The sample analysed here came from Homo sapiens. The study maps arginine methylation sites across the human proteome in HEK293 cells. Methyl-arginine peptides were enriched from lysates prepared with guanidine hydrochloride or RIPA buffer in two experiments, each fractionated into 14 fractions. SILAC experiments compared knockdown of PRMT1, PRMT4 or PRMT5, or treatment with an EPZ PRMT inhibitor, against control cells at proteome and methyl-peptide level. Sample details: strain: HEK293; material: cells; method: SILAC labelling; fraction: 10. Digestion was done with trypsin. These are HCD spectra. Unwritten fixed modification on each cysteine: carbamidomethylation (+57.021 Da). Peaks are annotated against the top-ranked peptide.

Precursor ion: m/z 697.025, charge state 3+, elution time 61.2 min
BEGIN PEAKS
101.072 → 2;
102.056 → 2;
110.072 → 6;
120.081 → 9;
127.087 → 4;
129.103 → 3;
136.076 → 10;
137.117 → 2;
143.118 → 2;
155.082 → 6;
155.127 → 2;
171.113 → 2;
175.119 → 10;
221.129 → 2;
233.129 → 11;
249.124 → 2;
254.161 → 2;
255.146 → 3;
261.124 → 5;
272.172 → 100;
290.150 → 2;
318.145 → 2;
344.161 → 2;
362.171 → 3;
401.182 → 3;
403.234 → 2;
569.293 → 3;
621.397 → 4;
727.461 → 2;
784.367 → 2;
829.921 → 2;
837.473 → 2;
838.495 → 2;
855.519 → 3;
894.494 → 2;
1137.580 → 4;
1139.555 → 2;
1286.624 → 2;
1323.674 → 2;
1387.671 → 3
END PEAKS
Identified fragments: y1 175.119, y2 272.172, y14^2+ 829.921, b2 171.113, y2-H2O 254.161, y2-NH3 255.146, a2 143.118, int. GP-CO 127.087, int. GP 155.082, int. TF-CO 221.129, int. PY-CO 233.129, int. TF 249.124, int. PY 261.124, int. GPY 318.145, int. PYT-H2O 344.161, int. PYT 362.171, immonium Q 101.072, immonium H 110.072, immonium F 120.081, immonium Y 136.076
Likeliest peptide: IGPYTFVQQHLM[Oxidation]IGTDPR
Probability: 0.60
Precursor neutral mass: 2088.053 Da